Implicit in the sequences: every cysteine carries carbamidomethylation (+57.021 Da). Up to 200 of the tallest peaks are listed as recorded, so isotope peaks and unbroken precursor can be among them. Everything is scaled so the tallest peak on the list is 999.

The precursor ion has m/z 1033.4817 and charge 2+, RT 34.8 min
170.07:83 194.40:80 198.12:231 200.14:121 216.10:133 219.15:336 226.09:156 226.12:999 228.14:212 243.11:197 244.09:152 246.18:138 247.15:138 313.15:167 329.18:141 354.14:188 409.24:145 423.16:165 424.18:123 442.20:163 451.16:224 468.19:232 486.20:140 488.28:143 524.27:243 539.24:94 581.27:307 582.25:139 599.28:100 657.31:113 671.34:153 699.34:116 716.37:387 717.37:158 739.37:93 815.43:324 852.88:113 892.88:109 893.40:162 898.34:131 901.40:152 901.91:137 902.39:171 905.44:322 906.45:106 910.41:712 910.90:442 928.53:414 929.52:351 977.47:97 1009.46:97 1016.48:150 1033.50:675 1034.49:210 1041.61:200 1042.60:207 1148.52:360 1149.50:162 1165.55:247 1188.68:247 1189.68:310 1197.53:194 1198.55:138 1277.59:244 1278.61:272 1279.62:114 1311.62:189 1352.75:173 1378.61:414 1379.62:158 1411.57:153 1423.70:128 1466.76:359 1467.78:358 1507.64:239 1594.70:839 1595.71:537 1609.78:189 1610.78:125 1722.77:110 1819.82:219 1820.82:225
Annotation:
246.18 y2 +VK
409.24 y3 +Y
524.27 y4 +D
671.34 y5 +F
905.44 y7 +SF
1148.52 y9 +NE
1277.59 y10 +E
1378.61 y11 +T
1507.64 y12 +E
1594.70 y13 +S
1722.77 y14 +Q
1819.82 y15 +P
910.41 y15²⁺
247.15 b2 +VF
1016.48 y8-H2O
852.88 y14-H2O²⁺
901.40 b8-NH3
219.15 a2
313.15 int(PQS)
442.20 int(PQSE)
906.45 y7 isotope
910.90 y15²⁺ isotope
1379.62 y11 isotope
1595.71 y13 isotope
1820.82 y15 isotope
Proposed sequence: VFPQSETENESFFDYVK
How sure: confident
Modifications: none; Chemical formula: C95H132N20O32; Precursor error: +8.3 ppm; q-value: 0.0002; Measured neutral mass: 2064.949 Da; Termini: one end was not made by the enzyme; Order not fixed by the main ion series: V1-F2, N9-E10, S11-F12, V16-K17

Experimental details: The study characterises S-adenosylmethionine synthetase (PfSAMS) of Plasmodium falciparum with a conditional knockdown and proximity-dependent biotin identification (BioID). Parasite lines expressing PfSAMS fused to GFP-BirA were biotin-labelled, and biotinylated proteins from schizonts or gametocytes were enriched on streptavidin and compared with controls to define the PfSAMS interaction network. Proteins were proteolysed with trypsin. Ions fragmented via HCD.